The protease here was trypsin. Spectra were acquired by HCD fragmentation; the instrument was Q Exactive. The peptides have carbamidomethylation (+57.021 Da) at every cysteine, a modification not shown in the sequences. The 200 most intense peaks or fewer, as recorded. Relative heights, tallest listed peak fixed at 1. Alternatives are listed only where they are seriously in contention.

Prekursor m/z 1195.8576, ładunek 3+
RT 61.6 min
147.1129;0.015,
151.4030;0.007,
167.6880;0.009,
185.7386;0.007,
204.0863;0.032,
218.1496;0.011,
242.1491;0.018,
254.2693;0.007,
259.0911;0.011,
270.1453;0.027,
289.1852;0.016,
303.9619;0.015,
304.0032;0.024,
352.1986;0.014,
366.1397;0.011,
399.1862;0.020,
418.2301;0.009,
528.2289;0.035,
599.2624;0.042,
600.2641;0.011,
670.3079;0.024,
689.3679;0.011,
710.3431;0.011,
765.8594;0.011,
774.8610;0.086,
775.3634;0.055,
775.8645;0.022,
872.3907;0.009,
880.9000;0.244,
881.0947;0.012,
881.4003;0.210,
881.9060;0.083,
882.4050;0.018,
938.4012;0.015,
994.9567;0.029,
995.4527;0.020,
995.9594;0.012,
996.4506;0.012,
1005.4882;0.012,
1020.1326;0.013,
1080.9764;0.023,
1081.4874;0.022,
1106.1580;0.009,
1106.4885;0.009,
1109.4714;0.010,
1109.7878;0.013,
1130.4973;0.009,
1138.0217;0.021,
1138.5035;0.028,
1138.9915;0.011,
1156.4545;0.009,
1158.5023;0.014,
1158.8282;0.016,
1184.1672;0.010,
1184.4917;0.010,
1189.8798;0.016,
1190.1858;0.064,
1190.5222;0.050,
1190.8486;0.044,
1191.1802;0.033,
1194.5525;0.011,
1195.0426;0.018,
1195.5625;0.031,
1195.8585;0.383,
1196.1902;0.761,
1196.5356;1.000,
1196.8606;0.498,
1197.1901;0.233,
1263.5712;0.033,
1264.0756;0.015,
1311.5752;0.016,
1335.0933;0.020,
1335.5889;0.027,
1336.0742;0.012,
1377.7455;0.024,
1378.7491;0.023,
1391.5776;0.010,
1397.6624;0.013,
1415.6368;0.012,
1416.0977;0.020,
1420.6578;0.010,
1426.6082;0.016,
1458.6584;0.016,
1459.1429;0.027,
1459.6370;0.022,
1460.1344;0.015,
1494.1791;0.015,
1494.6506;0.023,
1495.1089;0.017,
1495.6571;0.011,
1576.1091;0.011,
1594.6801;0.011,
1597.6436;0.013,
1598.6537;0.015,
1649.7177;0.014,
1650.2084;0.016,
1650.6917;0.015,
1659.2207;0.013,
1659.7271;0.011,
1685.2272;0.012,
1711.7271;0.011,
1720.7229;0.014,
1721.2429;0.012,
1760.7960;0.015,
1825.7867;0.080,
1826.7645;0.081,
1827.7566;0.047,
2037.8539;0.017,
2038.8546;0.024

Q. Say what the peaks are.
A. 147.1129: y1; 218.1496: y2; 242.1491: a3; 259.0911: internal-EE; 270.1453: b3; 289.1852: y3; 399.1862: b4; 418.2301: y4; 528.2289: b5; 599.2624: b6; 600.2641: b6 iso1; 670.3079: b7; 710.3431: y14++; 765.8594: y15-H2O++; 774.8610: y15++; 775.3634: y15++ iso1; 775.8645: y15++ iso2; 872.3907: y17-NH3++; 880.9000: y17++; 881.4003: y17++ iso1; 881.9060: y17++ iso2; 882.4050: y17++ iso3; 938.4012: y18++; 994.9567: y19++; 995.4527: y19++ iso1; 995.9594: y19++ iso2; 1005.4882: y11; 1080.9764: y21++; 1081.4874: y21++ iso1; 1138.0217: y22++; 1190.1858: precursor-NH3+++; 1190.5222: precursor-NH3+++ iso1; 1190.8486: precursor-NH3+++ iso2; 1191.1802: precursor-NH3+++ iso3; 1195.8585: precursor+++; 1196.1902: precursor+++ iso1; 1263.5712: y13; 1311.5752: b13; 1335.0933: y26++; 1335.5889: y26++ iso1; 1458.6584: y28++; 1494.1791: y29++; 1597.6436: b16; 1598.6537: b16 iso1; 1649.7177: y32-H2O++; 1650.2084: y32-H2O++ iso1; 1711.7271: b34-NH3++; 1760.7960: y17; 1825.7867: b18; 2037.8539: b20; 2038.8546: b20 iso1

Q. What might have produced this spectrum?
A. [+42.0106]-AGVEEAASCGSHLNGDLDPDEREEGAASTAEEAAK
Estimated probability: 99%
Next best: n/a

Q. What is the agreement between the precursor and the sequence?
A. The m/z calculates to 1195.8554, so the error is +1.8 ppm.

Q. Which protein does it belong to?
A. Methionine aminopeptidase 2 (METAP2, Q3ZC89), residues 2 to 36.

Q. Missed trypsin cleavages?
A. 1 skipped, after R22.

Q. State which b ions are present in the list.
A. b3, b4, b5, b6, b7, b13, b16, b18 and b20.